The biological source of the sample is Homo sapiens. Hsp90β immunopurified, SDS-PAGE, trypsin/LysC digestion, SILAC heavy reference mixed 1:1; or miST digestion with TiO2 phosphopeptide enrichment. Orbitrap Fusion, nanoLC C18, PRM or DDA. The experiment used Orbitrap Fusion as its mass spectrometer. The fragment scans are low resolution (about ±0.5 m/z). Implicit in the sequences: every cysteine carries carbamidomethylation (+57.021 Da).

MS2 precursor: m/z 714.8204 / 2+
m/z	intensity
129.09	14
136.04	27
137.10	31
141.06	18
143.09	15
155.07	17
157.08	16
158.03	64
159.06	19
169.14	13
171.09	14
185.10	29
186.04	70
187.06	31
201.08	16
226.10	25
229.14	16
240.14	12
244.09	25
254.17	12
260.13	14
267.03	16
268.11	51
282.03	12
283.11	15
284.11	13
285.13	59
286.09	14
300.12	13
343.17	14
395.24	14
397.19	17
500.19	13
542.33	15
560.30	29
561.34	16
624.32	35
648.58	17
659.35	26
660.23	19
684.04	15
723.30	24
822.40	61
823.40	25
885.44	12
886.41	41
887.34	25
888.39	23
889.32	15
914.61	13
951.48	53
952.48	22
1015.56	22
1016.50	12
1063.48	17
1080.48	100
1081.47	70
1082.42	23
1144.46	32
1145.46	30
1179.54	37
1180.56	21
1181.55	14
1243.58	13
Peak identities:
| m/z | ion |
|---|---|
| 186.04 | b2 |
| 158.03 | a2 |
| 285.13 | b3 |
| 268.11 | b3-17 |
| 886.41 | y6 |
| 624.32 | y4 |
| 1144.46 | y8 |
| 185.10 | y1 |
| 136.04 | immonium Y |
| 887.34 | y6 13C |
| 723.30 | y5 |
| 1015.56 | y7 |
| 397.19 | b4-17 |
| 267.03 | b3-18 |
| 1243.58 | y9 |
| 169.14 | b2-17 |
| 1016.50 | y7 13C |
Possible peptides:
1) NAVEEYVYEM(+15.99)R(+10.01), 0.99
Monoisotopic mass: 1427.6267 Da; Precursor mass error: -0.3 ppm; Backbone bonds with an ion: 7 of 10; From protein: Heat shock 70 kDa protein 4 (HSPA4, P34932); Precursor neutral mass: 1427.626 Da